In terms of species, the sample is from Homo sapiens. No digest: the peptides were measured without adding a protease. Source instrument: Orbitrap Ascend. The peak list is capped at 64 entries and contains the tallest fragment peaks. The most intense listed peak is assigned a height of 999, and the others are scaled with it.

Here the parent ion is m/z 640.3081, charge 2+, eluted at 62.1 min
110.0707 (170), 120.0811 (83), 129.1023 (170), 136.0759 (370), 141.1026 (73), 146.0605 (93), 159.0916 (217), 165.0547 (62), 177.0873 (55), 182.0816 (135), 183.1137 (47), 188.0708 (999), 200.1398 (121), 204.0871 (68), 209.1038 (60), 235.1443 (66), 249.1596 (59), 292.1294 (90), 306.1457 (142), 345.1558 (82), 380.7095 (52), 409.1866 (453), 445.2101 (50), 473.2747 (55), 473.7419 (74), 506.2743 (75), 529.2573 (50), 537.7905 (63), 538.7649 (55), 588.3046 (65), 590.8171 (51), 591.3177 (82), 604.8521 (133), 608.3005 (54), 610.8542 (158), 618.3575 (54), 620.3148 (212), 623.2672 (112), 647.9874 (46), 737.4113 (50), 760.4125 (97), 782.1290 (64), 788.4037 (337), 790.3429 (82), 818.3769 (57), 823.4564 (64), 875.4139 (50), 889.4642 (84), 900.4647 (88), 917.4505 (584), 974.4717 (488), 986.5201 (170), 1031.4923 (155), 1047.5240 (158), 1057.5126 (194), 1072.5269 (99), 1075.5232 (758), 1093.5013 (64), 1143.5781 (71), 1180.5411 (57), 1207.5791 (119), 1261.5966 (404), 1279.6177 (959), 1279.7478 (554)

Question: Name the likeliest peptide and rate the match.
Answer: VSYRNPAEGTW
Estimated probability: 0.99

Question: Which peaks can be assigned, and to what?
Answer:
mz,ion
136.0759,immonium Y
159.0916,immonium W
306.1457,y2+
345.1558,y3-H2O+
506.2743,b4+
529.2573,b10-H2O++
620.3148,b5+
760.4125,a7+
788.4037,b7+
917.4505,b8+
974.4717,b9+
1047.5240,a10+
1057.5126,b10-H2O+
1075.5232,b10+
1093.5013,y9+
1180.5411,y10+
1279.6177,parent+

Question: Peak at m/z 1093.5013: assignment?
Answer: m/z 1093.5013, ion y9+, the last 9 residues (YRNPAEGTW), charge 1+.

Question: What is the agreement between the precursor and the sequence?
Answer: The theoretical value, m/z 640.3069, yields a relative error of +1.8 ppm.